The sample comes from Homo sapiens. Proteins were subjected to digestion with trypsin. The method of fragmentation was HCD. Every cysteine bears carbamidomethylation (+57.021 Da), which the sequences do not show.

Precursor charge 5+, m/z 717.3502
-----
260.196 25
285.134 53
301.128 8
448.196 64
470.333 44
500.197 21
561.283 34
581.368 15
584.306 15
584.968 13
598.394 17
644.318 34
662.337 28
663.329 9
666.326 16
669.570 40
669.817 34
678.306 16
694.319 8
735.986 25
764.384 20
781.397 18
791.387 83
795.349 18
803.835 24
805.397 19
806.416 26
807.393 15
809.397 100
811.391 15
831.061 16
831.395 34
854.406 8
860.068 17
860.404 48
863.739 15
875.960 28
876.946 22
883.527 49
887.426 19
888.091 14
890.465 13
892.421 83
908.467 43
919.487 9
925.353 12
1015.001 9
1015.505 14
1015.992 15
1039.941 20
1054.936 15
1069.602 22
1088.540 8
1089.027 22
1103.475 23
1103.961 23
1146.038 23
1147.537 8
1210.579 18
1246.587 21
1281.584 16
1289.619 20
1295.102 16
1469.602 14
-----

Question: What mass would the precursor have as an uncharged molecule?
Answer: Subtract 1.00728 from the m/z and multiply the result by 5: 3581.715 Da.

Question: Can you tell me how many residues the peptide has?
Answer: The peptide is 29 residues long.

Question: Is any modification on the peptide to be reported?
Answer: Modifications to report: none.

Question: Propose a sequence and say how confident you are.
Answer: FHYLTFVPSAEDFYDCRVEHWGLDQPLLK
Conf.: 99%

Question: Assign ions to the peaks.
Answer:
- y2, 260.196
- b2, 285.134
- internal-HY, 301.128
- b3, 448.196
- y4, 470.333
- internal-PSAED, 500.197
- b4, 561.283
- y5-NH3, 581.368
- y14+++, 584.306
- y5, 598.394
- b5-H2O, 644.318
- b5, 662.337
- b6-H2O, 791.387
- y19+++, 807.393
- b6, 809.397
- y20+++, 831.061
- y20+++ M+1, 831.395
- y21+++, 860.068
- y21+++ M+1, 860.404
- y14++, 875.960
- y8, 883.527
- b7-H2O, 890.465
- y22+++, 892.421
- b7, 908.467
- y16++, 1015.001
- y16++ M+1, 1015.505
- y9, 1069.602
- y17++, 1088.540
- y18++, 1146.038
- y19++, 1210.579
- y21++, 1289.619

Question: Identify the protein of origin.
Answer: HLA class II histocompatibility antigen, DP alpha 1 chain (HLA-DPA1, P20036), residues 179 to 207.

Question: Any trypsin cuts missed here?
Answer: The missed-cleavage count is 1, with no cut after R17.

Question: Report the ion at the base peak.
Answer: That's b6 at m/z 809.397, in other words the first 6 residues (FHYLTF), charge 1+.

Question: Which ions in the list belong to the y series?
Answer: y2, y4, y5, y8, y9, y14, y16, y17, y18, y19, y20, y21 and y22.